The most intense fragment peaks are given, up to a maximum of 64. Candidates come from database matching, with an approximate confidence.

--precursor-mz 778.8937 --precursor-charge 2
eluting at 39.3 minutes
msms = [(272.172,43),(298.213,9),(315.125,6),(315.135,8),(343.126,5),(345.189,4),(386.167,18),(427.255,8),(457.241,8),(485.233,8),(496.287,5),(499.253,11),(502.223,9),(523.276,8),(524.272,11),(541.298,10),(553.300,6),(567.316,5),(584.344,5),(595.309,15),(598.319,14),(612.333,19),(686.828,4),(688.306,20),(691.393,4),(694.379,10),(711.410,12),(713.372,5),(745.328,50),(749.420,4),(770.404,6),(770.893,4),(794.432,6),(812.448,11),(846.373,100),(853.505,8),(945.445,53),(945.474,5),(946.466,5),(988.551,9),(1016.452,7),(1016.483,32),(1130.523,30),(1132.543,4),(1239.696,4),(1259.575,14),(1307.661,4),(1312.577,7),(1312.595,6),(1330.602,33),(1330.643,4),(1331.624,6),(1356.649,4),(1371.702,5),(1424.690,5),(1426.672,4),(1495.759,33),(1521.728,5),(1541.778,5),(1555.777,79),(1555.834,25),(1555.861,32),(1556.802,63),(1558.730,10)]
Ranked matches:
1. LIAENAVTGWDDPR: 99%
Precursor error: +6.3 ppm
Intensity explained: 54%
Cleavages seen: 10 of 13
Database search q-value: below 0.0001
Neutral mass: 1555.773 Da
Marked peaks:
mz,ion
272.172,y2
298.213,b3
386.167,internal-AENA
427.255,b4
502.223,y4
524.272,b5-NH3
541.298,b5
584.344,a6
595.309,b6-NH3
612.333,b6
688.306,y5
694.379,b7-NH3
711.410,b7
745.328,y6
794.432,b8-H2O
812.448,b8
846.373,y7
945.445,y8
1016.483,y9
1130.523,y10
1259.575,y11
1312.595,y12-H2O
1330.602,y12
1426.672,y13-NH3

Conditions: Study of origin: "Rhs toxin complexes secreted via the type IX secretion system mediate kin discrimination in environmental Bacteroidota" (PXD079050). Sample species: Chryseobacterium nematophagum. Conditions of this sample: material: culture supernatant (secreted proteins); time: overnight culture; extract: TCA precipitation. Digestion of the proteins employed trypsin. Analysis was carried out on timsTOF HT.